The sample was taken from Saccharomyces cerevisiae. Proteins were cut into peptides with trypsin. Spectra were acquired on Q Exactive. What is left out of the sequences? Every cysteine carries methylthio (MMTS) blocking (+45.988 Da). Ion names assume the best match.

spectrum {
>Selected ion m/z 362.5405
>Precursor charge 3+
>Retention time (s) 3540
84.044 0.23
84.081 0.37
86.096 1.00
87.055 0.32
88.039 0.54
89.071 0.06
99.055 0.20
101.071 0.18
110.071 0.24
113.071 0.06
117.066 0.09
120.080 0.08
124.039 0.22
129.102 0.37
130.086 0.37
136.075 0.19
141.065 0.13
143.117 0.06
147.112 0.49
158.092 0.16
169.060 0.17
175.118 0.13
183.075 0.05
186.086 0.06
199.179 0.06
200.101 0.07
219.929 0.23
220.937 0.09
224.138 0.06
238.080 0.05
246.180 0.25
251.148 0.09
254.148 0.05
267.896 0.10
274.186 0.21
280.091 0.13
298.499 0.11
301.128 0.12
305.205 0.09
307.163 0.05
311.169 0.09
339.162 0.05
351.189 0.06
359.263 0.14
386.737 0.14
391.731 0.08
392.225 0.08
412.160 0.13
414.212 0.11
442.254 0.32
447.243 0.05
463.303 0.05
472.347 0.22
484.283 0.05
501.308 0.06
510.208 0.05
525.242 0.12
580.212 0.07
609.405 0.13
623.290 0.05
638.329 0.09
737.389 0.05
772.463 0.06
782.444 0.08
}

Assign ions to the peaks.
y1 +K at 147.11 | y2 +V at 246.18 | y3 +L at 359.26 | y4 +L at 472.35 | y5 +H at 609.41 | y5 2+ at 305.21 | y6 +Y at 772.46 | y6 2+ at 386.74 | b2 +NA at 186.09 | y1-H2O at 129.10 | y1-NH3 at 130.09 | y7-NH3 2+ at 442.25 | b2-NH3 at 169.06 | a1 at 87.06 | a2 at 158.09 | internal AQ at 200.10 | internal HL at 251.15 | internal YH at 301.13 | internal YHL at 414.21 | internal HLLV at 463.30 | immonium Q-NH3 at 84.04 | immonium K-NH3 at 84.08 | immonium L/I at 86.10 | immonium Q at 101.07 | immonium H at 110.07 | immonium Y at 136.08

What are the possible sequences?
NAQYHLLVK (99%)

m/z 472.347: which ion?
You are looking at y4 at m/z 472.347, which corresponds to the last 4 residues (LLVK), charge 1+.

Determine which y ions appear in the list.
y1, y2, y3, y4, y5 and y6.

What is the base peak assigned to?
The signal at m/z 86.096 is annotated immonium L/I: the immonium ion of leucine or isoleucine.